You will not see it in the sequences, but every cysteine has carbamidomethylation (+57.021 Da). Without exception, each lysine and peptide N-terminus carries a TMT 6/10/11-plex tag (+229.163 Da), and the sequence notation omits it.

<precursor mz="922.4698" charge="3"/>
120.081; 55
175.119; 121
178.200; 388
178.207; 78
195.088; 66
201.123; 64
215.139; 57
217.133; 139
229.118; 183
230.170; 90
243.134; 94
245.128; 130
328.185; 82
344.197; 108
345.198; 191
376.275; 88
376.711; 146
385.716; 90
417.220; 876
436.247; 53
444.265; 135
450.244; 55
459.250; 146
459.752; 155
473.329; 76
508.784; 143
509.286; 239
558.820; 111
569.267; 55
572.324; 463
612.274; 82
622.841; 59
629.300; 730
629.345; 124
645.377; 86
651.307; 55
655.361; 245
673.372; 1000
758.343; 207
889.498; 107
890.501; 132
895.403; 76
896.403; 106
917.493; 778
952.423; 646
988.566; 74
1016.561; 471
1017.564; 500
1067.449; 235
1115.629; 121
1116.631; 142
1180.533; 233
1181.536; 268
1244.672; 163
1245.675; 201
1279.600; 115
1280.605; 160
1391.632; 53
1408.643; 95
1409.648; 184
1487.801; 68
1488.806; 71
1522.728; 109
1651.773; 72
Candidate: DVQTPFVVELEVLDGHEPDGGQR - very high
Modifications: only the fixed ones
Chemical formula: C118[13C]4H190N31[15N]O41
Calculated monoisotopic mass: 2764.3871 Da
Mass error: +0.2 ppm
Backbone bonds with an ion: 18 of 22
Residues whose order the peaks leave open: P5-F6, P18-D19, G20-Q22
What each peak is: 120.081 F immonium | 175.119 y_1 | 195.088 GH internal | 201.123 VE-CO internal | 215.139 EL-CO internal | 217.133 PF-CO internal | 229.118 VE internal | 230.170 intact tag | 243.134 EL internal | 245.128 PF internal | 328.185 VVE internal | 344.197 PFV internal | 345.198 b_1 | 417.220 y_4 | 444.265 b_2 | 572.324 b_3 | 612.274 y_6-NH3 | 629.300 y_6 | 645.377 a_4 | 655.361 b_4-H2O | 673.372 b_4 | 758.343 y_7 | 889.498 a_6 | 895.403 y_8 | 917.493 b_6 | 952.423 y_9 | 988.566 a_7 | 1016.561 b_7 | 1017.564 b_7 isotope | 1067.449 y_10 | 1115.629 b_8 | 1116.631 b_8 isotope | 1180.533 y_11 | 1181.536 y_11 isotope | 1244.672 b_9 | 1245.675 b_9 isotope | 1279.600 y_12 | 1280.605 y_12 isotope | 1408.643 y_13

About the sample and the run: organism=Mus musculus. Sample details: run type: fraction series; material: liver; genotype: Hlcs floxed; time: 24 h fasted; tmt mix: eGFP-injected control and iCre-injected Hlcs liver knockout; fraction: 17. Protease: trypsin. Spectra were acquired by HCD fragmentation; the instrument was Orbitrap Fusion Lumos.